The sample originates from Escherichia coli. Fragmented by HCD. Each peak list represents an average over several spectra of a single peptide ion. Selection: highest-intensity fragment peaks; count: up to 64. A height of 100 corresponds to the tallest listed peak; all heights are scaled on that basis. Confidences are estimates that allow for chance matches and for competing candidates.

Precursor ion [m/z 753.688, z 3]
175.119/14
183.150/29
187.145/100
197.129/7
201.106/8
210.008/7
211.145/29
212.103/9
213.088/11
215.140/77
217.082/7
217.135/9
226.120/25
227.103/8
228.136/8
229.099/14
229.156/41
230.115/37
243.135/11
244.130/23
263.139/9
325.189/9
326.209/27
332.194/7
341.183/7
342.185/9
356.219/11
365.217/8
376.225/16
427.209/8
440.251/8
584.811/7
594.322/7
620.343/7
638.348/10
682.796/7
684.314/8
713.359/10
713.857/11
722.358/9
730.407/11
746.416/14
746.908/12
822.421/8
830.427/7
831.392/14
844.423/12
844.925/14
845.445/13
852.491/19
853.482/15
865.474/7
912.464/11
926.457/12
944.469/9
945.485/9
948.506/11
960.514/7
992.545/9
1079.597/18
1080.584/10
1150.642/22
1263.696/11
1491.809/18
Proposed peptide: TLADC[Cysteinyl]EPM[Oxidation]LASFYHATLLK
Est. probability: 85%
Modifications: cysteinylation on C5 and oxidation on M8 | Molecular formula: C99H155N23O31S3 | Calculated monoisotopic mass: 2258.0421 Da | Cleavages seen: 6 of 18 | From protein: Serine acetyltransferase (cysE, P0A9D4) | Position in protein: 19-37
Peak labels:
y3 2+ 187.145
b2-H2O 197.129
b2 215.140
y4-NH3 2+ 229.156
y8 992.545
y9 1079.597
y9 isotope 1080.584
y10 1150.642
y11 1263.696